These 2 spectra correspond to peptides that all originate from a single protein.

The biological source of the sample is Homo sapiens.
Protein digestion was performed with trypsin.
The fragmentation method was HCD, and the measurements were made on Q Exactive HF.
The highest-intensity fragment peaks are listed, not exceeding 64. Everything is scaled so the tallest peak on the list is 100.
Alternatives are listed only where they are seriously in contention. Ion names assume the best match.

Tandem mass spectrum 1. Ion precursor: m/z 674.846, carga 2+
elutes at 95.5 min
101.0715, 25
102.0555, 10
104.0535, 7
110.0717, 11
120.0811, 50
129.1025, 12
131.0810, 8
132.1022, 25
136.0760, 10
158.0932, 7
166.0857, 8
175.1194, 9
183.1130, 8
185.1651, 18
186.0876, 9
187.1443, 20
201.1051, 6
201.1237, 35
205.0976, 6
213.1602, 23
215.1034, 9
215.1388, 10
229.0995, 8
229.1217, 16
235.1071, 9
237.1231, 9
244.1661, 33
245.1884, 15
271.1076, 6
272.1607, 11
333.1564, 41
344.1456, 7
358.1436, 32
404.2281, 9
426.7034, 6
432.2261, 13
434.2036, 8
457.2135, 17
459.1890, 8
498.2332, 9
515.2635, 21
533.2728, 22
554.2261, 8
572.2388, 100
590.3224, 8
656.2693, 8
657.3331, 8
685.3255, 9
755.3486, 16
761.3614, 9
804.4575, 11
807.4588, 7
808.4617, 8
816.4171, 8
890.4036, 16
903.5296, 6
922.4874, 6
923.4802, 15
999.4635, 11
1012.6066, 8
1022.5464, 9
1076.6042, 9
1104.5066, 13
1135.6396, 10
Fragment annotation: 132.1022 [y1] | 245.1884 [y2] | 816.4171 [y7] | 205.0976 [b2] | 333.1564 [b3] | 432.2261 [b4] | 533.2728 [b5] | 761.3614 [b7] | 890.4036 [b8] | 1104.5066 [b10] | 515.2635 [b5-H2O] | 404.2281 [a4] | 344.1456 [EVD internal] | 358.1436 [PME internal] | 457.2135 [PMEV internal] | 459.1890 [TPME internal] | 572.2388 [PMEVD internal] | 685.3255 [PMEVDI internal] | 101.0715 [imm Q] | 102.0555 [imm E] | 104.0535 [imm M] | 120.0811 [imm F]
Match: FGQVTPMEVDIL (confidence 99%)

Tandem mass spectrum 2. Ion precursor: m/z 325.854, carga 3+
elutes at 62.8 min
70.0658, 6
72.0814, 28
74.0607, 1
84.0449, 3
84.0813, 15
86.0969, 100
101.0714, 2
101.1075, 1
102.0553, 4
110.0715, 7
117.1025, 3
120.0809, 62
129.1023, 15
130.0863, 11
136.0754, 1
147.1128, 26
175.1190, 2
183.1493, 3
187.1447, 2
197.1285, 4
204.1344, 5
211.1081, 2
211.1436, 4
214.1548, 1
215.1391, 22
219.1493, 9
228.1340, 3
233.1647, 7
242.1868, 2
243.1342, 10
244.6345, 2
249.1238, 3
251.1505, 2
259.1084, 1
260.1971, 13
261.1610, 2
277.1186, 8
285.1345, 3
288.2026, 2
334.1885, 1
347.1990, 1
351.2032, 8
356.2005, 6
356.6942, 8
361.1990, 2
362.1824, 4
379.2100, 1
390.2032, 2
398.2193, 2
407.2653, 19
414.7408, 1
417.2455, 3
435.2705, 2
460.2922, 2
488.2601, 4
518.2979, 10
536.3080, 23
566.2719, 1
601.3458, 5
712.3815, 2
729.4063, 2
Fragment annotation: 147.1128 [y1] | 74.0607 [y1 2+] | 204.1344 [y2] | 351.2032 [y3] | 488.2601 [y4] | 244.6345 [y4 2+] | 601.3458 [y5] | 729.4063 [y6] | 414.7408 [y7 2+] | 129.1023 [y1-H2O] | 130.0863 [y1-NH3] | 712.3815 [y6-NH3] | 356.6942 [y6-NH3 2+] | 219.1493 [a2] | 228.1340 [VQ internal] | 251.1505 [LH internal] | 285.1345 [HF internal] | 379.2100 [QLH internal] | 398.2193 [LHF internal] | 72.0814 [imm V] | 84.0449 [imm Q-NH3] | 84.0813 [imm K-NH3] | 86.0969 [imm L/I] | 101.0714 [imm Q] | 101.1075 [imm K] | 110.0715 [imm H] | 120.0809 [imm F]
Match: FVQLHFGK (confidence 99%)

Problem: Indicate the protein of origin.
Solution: Electrogenic aspartate/glutamate antiporter SLC25A13, mitochondrial (SLC25A13, Q9UJS0).

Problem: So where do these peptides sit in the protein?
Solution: FVQLHFGK (133-140), FGQVTPMEVDIL (261-272).

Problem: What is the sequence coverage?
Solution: 3% (20 of 675 residues).